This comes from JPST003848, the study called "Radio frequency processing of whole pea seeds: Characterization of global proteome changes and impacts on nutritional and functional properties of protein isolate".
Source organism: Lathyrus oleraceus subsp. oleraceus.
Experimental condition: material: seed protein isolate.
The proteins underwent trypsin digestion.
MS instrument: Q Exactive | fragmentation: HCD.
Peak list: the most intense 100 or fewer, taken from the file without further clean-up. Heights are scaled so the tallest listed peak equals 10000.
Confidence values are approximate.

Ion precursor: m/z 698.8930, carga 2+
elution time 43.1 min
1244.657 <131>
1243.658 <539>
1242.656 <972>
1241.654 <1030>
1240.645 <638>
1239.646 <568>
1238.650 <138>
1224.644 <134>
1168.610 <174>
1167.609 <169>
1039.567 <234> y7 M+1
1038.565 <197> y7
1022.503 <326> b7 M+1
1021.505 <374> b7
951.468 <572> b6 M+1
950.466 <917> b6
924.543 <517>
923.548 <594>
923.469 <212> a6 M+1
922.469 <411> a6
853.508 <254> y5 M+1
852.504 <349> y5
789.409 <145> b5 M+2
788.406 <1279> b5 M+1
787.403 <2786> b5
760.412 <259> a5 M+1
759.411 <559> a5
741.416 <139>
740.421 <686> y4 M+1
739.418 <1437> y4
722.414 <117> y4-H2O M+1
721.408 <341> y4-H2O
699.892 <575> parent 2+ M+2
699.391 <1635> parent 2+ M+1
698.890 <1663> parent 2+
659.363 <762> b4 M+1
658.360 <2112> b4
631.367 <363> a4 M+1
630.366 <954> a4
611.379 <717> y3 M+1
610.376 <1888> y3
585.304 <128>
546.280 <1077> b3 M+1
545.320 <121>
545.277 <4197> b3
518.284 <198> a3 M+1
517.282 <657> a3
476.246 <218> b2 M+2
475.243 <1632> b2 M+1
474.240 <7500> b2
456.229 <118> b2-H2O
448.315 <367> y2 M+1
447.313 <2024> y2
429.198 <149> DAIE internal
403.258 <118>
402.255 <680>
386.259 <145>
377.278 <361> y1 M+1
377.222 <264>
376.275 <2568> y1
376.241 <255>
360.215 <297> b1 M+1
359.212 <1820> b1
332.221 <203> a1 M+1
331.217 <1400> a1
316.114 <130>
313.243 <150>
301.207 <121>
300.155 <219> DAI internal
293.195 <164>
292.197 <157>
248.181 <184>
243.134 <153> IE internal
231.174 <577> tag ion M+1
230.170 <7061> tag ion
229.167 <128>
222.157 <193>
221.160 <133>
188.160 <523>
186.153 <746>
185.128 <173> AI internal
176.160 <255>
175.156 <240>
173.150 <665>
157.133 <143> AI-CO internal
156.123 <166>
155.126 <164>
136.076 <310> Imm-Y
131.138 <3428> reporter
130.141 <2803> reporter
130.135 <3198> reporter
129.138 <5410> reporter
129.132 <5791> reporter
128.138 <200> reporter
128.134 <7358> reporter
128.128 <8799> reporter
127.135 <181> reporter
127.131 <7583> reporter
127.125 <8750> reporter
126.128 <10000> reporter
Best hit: [+229.1629]-EDAIEYAK[+229.1629]
Confidence in the match: firm, 99%
Mods: a TMT 6/10/11-plex tag on the N-terminus and a TMT 6/10/11-plex tag on K8 | Monoisotopic mass: 1395.7651 Da | Mass error: +4.5 ppm | Share of listed intensity explained: 91% | Bond coverage: 7 of 7 | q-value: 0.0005 | Observed mass: 1395.771 Da | Residues whose order the peaks leave open: none